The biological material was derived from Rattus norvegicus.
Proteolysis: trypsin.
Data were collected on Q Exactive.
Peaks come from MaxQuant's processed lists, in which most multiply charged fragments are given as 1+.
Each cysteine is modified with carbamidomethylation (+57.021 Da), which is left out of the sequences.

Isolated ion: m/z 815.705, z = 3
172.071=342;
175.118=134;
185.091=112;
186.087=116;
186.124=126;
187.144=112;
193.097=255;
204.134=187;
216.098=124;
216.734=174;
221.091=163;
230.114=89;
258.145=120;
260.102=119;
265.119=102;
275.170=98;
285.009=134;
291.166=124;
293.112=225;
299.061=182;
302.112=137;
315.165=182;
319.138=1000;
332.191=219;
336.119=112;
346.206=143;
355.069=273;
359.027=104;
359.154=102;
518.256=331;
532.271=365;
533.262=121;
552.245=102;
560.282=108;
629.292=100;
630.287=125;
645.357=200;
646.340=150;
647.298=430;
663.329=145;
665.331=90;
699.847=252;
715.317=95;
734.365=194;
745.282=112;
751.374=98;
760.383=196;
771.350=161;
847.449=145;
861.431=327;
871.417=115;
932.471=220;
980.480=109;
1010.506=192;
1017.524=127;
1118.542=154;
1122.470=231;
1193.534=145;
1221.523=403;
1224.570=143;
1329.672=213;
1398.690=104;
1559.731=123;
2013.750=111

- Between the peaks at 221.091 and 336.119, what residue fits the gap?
  Gap 115.028: aspartate (D), residue mass 115.027.

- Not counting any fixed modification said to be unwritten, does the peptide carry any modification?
  No modification to report.

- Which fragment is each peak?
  [(186.124, "y2-H2O"), (193.097, "a2"), (204.134, "y2"), (221.091, "b2"), (315.165, "y3-NH3"), (332.191, "y3"), (336.119, "b3"), (518.256, "y5"), (629.292, "y6-H2O"), (647.298, "y6"), (760.383, "y7"), (861.431, "y8"), (932.471, "y9"), (1122.470, "b10"), (1193.534, "a11"), (1221.523, "b11"), (1224.570, "y11")]

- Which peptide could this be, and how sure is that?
  GYDYGPHFQGVYEATLEGEQGK
Est. probability: 0.99

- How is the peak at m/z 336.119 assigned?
  The ion b3 accounts for m/z 336.119: the first 3 residues (GYD), charge 1+.

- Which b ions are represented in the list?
  b2, b3, b10 and b11.